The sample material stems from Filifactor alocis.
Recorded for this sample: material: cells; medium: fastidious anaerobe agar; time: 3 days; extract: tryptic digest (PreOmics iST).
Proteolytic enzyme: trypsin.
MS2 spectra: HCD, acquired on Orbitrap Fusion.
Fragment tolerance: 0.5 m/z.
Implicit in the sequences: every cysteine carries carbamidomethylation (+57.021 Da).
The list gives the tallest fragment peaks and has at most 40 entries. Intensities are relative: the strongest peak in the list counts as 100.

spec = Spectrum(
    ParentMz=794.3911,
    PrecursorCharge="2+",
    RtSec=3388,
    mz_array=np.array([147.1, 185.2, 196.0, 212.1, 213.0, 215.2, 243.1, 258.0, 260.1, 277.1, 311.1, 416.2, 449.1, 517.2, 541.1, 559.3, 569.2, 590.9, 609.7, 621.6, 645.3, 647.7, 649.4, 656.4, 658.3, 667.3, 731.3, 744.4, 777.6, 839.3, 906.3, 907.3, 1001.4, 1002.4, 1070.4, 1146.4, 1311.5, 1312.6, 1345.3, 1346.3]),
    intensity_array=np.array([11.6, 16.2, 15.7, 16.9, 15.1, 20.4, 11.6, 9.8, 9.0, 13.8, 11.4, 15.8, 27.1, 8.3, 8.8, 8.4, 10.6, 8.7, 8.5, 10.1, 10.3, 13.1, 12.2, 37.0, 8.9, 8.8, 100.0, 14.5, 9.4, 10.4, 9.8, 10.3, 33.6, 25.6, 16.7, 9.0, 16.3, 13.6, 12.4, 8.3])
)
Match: EM(+15.99)PNVGSIVQTPDGK (confidence 99%)
Molecular formula: C66H110N18O25S; Precursor error: +4.2 ppm; Intensity explained: 47%; Bonds covered: 8 of 14; Observed mass: 1586.768 Da; Residues the ladder does not order: E1-M2, P3-V5, G6-S7, P12-G14
Assignments: 147.1: y1+, 260.1: b2-NH3+, 277.1: b2+, 416.2: y4+, 517.2: y5+, 559.3: a5+, 569.2: b5-H2O+, 645.3: y6+, 656.4: y13++, 731.3: b7+, 744.4: y7+, 1001.4: y10+, 1002.4: y10+ isotope